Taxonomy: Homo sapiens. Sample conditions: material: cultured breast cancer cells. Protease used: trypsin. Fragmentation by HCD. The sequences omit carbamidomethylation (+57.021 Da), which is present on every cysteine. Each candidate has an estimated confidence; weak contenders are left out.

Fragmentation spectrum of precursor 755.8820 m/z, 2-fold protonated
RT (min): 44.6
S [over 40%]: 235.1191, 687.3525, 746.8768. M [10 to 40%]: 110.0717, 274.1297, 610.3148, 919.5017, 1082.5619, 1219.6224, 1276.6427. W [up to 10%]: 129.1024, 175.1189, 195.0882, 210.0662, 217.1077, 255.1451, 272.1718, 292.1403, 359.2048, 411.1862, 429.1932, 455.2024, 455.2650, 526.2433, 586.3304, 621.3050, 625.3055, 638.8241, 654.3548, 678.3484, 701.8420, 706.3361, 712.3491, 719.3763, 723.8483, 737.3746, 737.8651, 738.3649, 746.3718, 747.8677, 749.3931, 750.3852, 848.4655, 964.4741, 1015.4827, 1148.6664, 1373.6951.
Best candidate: HPGHYAVYNLSPR (99%)
PTMs: none; Molecular formula: C69H99N21O18; Precursor error: +1.2 ppm; Matched intensity: 88%; Bond coverage: 11 of 12; Species: Homo sapiens; Neutral mass: 1509.749 Da; Residues the ladder does not order: N9-L10
Interpreted peaks: 110.0717 Imm-H | 175.1189 y1 | 195.0882 internal-GH | 217.1077 b2-H2O | 235.1191 b2 | 255.1451 y2-NH3 | 272.1718 y2 | 274.1297 b3-H2O | 292.1403 b3 | 359.2048 y3 | 411.1862 b4-H2O | 455.2024 internal-PGHY | 455.2650 y4-NH3 | 526.2433 internal-PGHYA | 586.3304 y5 | 610.3148 y10++ | 625.3055 internal-PGHYAV | 638.8241 y11++ | 678.3484 y12-H2O++ | 687.3525 y12++ | 746.8768 prec-H2O++ | 749.3931 y6 | 848.4655 y7 | 919.5017 y8 | 1082.5619 y9 | 1219.6224 y10 | 1276.6427 y11 | 1373.6951 y12